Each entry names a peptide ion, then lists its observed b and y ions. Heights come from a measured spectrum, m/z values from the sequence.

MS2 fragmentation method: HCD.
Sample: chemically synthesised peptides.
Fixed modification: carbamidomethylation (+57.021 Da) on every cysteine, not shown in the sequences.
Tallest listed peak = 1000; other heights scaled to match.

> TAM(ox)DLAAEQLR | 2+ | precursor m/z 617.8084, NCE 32
173.092 150 <b2>,
175.119 110 <y1>,
288.203 50 <y2>,
320.127 80 <b3>,
416.262 120 <y3>,
435.154 180 <b4>,
531.766 50 <y9 2+>,
545.304 200 <y4>,
548.238 40 <b5>,
616.341 590 <y5>,
619.276 20 <b6>,
687.378 1000 <y6>,
800.462 290 <y7>,
915.489 460 <y8>,
1062.525 100 <y9>

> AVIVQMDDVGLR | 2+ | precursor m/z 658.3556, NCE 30
171.113 480 <b2>,
175.119 50 <y1>,
284.197 840 <b3>,
345.224 150 <y3>,
383.265 120 <b4>,
444.293 190 <y4>,
467.227 100 <y8 2+>,
559.320 160 <y5>,
674.347 240 <y6>,
805.387 700 <y7>,
933.446 1000 <y8>,
1032.514 840 <y9>,
1145.598 270 <y10>

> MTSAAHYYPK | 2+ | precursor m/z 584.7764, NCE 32
147.113 200 <y1>,
233.095 450 <b2>,
244.166 1000 <y2>,
320.127 40 <b3>,
354.179 70 <y5 2+>,
389.698 80 <y6 2+>,
391.165 30 <b4>,
407.229 290 <y3>,
425.216 110 <y7 2+>,
468.732 380 <y8 2+>,
519.256 420 <y9 2+>,
570.292 250 <y4>,
599.261 150 <b6>,
707.351 330 <y5>,
762.324 180 <b7>,
778.388 350 <y6>,
849.425 230 <y7>,
925.387 200 <b8>,
936.457 940 <y8>,
1037.505 430 <y9>

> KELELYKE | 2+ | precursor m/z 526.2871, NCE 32
148.060 435 <y1>,
258.145 304 <b2>,
276.155 1000 <y2>,
371.229 217 <b3>,
439.219 391 <y3>,
452.761 43 <b7 2+>,
500.271 217 <b4>,
552.303 217 <y4>,
613.356 478 <b5>,
681.345 348 <y5>,
776.419 1000 <b6>,
794.429 826 <y6>,
904.514 174 <b7>,
923.472 783 <y7>

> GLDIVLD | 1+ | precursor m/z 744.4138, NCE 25
247.129 20 <y2>,
286.140 120 <b3>,
346.197 50 <y3>,
399.224 490 <b4>,
459.281 20 <y4>,
498.292 1000 <b5>,
574.308 10 <y5>,
611.376 510 <b6>

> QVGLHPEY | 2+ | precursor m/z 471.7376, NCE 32
182.081 611 <y1>,
228.134 74 <b2>,
285.156 19 <b3>,
311.124 74 <y2>,
381.201 111 <b7 2+>,
407.708 19 <y7 2+>,
408.177 1000 <y3>,
545.235 167 <y4>,
715.341 667 <y6>,
814.409 130 <y7>

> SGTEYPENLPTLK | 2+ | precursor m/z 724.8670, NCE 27
147.113 20 <y1>,
246.108 70 <b3>,
260.197 10 <y2>,
375.151 130 <b4>,
456.263 110 <y8 2+>,
458.297 200 <y4>,
537.795 80 <y9 2+>,
538.214 80 <b5>,
571.381 30 <y5>,
685.424 30 <y6>,
814.467 30 <y7>,
911.520 1000 <y8>,
991.437 20 <b9>,
1074.583 230 <y9>,
1203.626 50 <y10>

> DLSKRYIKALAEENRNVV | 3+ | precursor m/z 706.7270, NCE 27
118.086 32 <y1>,
229.118 65 <b2>,
438.751 32 <b7 2+>,
487.299 32 <y4>,
502.798 581 <b8 2+>,
538.317 516 <b9 2+>,
594.859 1000 <b10 2+>,
601.342 226 <y5>,
621.844 97 <y11 2+>,
630.377 742 <b11 2+>,
694.898 290 <b12 2+>,
730.384 290 <y6>,
759.420 161 <b13 2+>,
759.917 129 <y13 2+>,
859.427 548 <y7>,
876.494 161 <b7>,
894.492 65 <b15 2+>,
902.015 32 <y15 2+>,
930.464 710 <y8>,
945.531 161 <y16 2+>,
951.513 226 <b16 2+>,
1001.047 97 <b17 2+>,
1004.589 97 <b8>,
1043.548 290 <y9>,
1075.626 65 <b9>,
1114.585 258 <y10>

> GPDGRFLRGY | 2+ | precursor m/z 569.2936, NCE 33
182.081 105 <y1>,
434.743 1000 <y7 2+>,
450.246 105 <b8 2+>,
492.257 53 <y8 2+>,
655.356 105 <y5>